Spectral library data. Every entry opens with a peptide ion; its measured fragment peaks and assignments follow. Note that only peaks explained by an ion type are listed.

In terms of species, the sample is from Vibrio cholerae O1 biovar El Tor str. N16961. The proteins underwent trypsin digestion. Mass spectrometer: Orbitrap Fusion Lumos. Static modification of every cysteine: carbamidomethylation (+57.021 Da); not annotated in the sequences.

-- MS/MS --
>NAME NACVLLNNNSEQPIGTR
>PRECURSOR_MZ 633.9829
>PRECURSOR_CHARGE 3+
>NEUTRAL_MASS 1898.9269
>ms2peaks
101.071:5 "imm(Q)";
133.043:14 "imm(C(cam))";
158.093:21 "a2";
175.119:9 "y1";
186.088:13 "b2";
229.094:8 "internal NN";
232.112:10 "internal CV-28";
260.106:10 "internal CV";
272.166:14 "y5(2+)";
327.192:5 "y6-18(2+)";
333.188:30 "y3";
346.118:23 "b3";
373.191:8 "internal CVL";
445.186:15 "b4";
446.273:7 "y4";
526.303:4 "y5-17";
541.250:5 "b5-17";
543.326:100 "y5";
558.270:13 "b5";
653.370:6 "y6-18";
654.356:10 "y6-17";
671.383:34 "y6";
800.428:24 "y7";
887.460:30 "y8";
984.481:5 "y9-17";
1001.504:9 "y9";
1212.557:6 "y11-17"
ID confidence: near certain, 99%

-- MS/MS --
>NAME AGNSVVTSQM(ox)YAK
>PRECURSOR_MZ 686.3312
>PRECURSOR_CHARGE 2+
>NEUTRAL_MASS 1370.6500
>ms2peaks
129.102:29 "y1-18";
147.113:23 "y1";
243.109:21 "b3";
312.129:33 "b4-18";
330.140:20 "b4";
411.200:25 "b5-18";
677.326:12 "precursor-18(2+)";
743.331:19 "y6";
780.383:31 "y7-64";
844.386:66 "y7";
879.457:57 "y8-64";
943.457:100 "y8";
1042.527:17 "y9";
1129.552:13 "y10"
ID confidence: near certain, 99%